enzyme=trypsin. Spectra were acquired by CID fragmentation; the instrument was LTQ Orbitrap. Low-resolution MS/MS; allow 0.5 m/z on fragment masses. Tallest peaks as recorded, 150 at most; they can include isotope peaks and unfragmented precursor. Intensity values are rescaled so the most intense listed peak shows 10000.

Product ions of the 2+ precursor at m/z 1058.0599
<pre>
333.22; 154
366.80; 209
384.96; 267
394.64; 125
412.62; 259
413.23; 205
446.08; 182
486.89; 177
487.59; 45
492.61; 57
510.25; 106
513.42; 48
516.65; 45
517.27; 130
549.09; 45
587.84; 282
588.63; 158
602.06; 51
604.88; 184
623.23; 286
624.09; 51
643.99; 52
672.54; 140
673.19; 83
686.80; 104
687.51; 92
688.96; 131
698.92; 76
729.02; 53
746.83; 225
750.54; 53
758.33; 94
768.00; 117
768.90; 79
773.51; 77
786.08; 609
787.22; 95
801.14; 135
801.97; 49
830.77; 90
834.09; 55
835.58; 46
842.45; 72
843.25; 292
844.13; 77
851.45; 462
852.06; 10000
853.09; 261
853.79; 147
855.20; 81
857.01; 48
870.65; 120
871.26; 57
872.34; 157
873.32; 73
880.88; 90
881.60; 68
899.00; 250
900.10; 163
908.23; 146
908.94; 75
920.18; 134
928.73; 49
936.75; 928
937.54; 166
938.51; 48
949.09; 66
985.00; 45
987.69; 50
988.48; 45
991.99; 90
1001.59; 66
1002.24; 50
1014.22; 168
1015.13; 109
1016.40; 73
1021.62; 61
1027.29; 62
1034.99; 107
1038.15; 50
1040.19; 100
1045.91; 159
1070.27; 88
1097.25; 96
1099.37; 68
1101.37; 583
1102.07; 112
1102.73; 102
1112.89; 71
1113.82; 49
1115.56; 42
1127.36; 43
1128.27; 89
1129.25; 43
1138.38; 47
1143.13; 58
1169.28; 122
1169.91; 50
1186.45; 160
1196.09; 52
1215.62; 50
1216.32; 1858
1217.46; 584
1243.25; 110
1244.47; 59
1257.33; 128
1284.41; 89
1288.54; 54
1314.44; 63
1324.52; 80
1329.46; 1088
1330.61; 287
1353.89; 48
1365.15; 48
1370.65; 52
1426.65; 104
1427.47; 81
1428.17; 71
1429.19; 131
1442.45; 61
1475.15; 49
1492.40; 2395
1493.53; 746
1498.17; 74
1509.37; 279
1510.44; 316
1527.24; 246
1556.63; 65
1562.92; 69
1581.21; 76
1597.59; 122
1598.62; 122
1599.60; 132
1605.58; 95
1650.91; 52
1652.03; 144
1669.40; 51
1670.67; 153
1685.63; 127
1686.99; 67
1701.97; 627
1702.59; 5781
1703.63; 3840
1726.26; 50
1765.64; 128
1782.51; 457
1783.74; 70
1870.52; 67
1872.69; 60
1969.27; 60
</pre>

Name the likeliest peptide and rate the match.
1. EIGIPIYIDNDANVAALGEK, 99%

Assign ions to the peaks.
384.96 a4; 413.23 b4; 587.84 y6; 623.23 b6; 624.09 b6+i; 746.83 y14²⁺; 786.08 b7; 787.22 b7+i; 852.06 y16²⁺; 936.75 y18²⁺; 1101.37 y11; 1216.32 y12; 1217.46 y12+i; 1329.46 y13; 1330.61 y13+i; 1492.40 y14; 1493.53 y14+i; 1509.37 b14-H2O; 1510.44 b14-NH3; 1702.59 y16; 1703.63 y16+i; 1782.51 b17